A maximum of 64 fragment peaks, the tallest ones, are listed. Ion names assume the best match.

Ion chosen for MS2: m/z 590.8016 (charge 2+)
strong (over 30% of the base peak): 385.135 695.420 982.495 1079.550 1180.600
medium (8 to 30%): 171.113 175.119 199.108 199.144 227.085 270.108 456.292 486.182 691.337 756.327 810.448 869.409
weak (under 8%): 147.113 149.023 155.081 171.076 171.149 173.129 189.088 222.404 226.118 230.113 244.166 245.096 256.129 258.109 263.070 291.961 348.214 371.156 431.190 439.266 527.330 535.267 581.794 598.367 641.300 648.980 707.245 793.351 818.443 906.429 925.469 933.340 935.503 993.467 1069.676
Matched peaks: 175.119: y1 +R; 456.292: y4 +PLA; 527.330: y5 +A; 598.367: y6 +A; 695.420: y7 +P; 348.214: y7++; 810.448: y8 +D; 925.469: y9 +D; 982.495: y10 +G; 1079.550: y11 +P; 199.108: b2 +TP; 256.129: b3 +G; 371.156: b4 +D; 486.182: b5 +D; 439.266: y4-NH3; 171.113: a2; 581.794: prec-H2O++; 1180.600: prec; 155.081: internal PG; 270.108: internal PGD; 385.135: internal PGDD
Shortlist:
- TPGDDPAAPLAR, probability 0.99
Modified residues: none | Molecular formula: C50H81N15O18 | Monoisotopic mass: 1179.5884 Da | Precursor error: +0.2 ppm | Share of listed intensity explained: 78% | Bond coverage: 9 of 11 | Source protein: Peroxynitrite isomerase THAP4 (Thap4, Q6P3Z3) | Location: 169-180 | Precursor neutral mass: 1179.589 Da | Order not shown by the fragments: P9-A11

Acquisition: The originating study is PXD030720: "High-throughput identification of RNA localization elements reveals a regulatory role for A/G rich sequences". Taxonomy: Mus musculus. The sample: material: RNA pull-down eluate from differentiated neuronal cell lysate; extract: desthiobiotinylated RNA affinity purification. The sample was digested using trypsin. Measured on Q Exactive HF. Charge deconvolution was applied to those fragments whose charge was readable.